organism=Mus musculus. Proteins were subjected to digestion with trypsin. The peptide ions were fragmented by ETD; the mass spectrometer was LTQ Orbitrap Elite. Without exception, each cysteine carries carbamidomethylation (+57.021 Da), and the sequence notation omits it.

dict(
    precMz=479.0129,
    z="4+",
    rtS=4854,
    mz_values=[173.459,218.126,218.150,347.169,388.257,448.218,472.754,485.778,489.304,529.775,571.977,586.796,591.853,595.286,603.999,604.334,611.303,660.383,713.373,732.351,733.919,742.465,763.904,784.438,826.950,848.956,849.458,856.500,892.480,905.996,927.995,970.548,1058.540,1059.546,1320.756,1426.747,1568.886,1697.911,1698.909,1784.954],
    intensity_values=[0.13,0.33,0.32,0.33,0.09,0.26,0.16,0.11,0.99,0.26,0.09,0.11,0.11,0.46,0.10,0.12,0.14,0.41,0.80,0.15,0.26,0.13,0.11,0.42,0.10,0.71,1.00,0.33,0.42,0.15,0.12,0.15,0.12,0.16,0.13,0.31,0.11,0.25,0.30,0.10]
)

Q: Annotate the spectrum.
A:
* 611.303 = y5
* 218.126 = z2
* 347.169 = z3
* 448.218 = z4
* 595.286 = z5
* 732.351 = z6
* 472.754 = z8²⁺
* 1058.540 = z9
* 529.775 = z9²⁺
* 586.796 = z10²⁺
* 713.373 = z12²⁺
* 763.904 = z13²⁺
* 603.999 = z16³⁺
* 218.150 = c2
* 388.257 = c4
* 489.304 = c5
* 742.465 = c7
* 856.500 = c8
* 970.548 = c9
* 485.778 = c9²⁺
* 591.853 = c11²⁺
* 660.383 = c12²⁺
* 733.919 = c13²⁺
* 784.438 = c14²⁺
* 848.956 = c15²⁺
* 892.480 = c16²⁺
* 1059.546 = z9+H
* 1426.747 = z12+H
* 1697.911 = z15+H
* 604.334 = z16³⁺ 13C
* 849.458 = c15²⁺ 13C
* 1698.909 = z15+H 13C

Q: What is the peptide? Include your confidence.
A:
* SIAVTRPNNLVHFTESK: very high

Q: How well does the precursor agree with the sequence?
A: We calculate m/z 479.0114, so the error is +3.0 ppm.